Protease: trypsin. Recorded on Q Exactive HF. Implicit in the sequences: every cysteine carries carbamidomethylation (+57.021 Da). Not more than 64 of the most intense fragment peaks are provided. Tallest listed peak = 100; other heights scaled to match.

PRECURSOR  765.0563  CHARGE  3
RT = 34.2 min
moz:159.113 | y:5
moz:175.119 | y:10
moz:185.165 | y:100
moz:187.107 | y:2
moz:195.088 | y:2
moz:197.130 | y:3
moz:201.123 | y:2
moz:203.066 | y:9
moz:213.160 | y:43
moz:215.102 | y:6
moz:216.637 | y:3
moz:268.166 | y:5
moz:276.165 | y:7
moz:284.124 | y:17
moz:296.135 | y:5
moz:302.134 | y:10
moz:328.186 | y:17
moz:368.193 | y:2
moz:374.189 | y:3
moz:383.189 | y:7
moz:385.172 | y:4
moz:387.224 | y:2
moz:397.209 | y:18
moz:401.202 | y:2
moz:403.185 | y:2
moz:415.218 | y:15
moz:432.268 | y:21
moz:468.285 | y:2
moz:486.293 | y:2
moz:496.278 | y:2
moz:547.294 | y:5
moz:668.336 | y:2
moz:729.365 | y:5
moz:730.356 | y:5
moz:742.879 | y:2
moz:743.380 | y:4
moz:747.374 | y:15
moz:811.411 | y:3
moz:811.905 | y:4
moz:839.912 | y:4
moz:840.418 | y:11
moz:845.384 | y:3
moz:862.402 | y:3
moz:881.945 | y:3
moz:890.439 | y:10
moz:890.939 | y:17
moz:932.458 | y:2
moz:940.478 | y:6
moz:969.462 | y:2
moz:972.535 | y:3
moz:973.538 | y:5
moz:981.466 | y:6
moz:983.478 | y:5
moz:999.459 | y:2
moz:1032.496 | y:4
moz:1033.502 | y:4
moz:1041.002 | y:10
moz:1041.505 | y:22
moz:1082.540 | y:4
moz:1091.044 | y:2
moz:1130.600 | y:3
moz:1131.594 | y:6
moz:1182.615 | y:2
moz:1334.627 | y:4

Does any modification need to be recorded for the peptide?
No, nothing to report.

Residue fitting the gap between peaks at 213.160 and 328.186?
gap=115.026; residue=aspartate (D); residue mass=115.027

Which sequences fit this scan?
1. IVDSVTGHTTAVLHDAEDRTR (99%)

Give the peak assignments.
159.113 is int. SV-CO; 175.119 is y1; 185.165 is a2; 187.107 is int. SV; 195.088 is int. GH; 201.123 is int. VT; 203.066 is int. DS; 213.160 is b2; 215.102 is int. VD; 216.637 is y3^2; 276.165 is y2; 284.124 is int. VDS-H2O; 296.135 is int. TGH; 302.134 is int. VDS; 328.186 is b3; 374.189 is y6^2; 387.224 is a4; 397.209 is b4-H2O; 401.202 is int. VDSV; 403.185 is int. DSVT; 415.218 is b4; 432.268 is y3; 496.278 is b5-H2O; 547.294 is y4; 729.365 is y6-H2O; 742.879 is y13^2; 743.380 is y13^2 iso1; 747.374 is y6; 811.411 is y14^2; 839.912 is y15^2; 862.402 is y7; 890.439 is y16^2; 890.939 is y16^2 iso1; 999.459 is y8; 1032.496 is y19-NH3^2; 1041.002 is y19^2; 1041.505 is y19^2 iso1; 1082.540 is b11

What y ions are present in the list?
y1, y2, y3, y4, y6, y7, y8, y13, y14, y15, y16 and y19.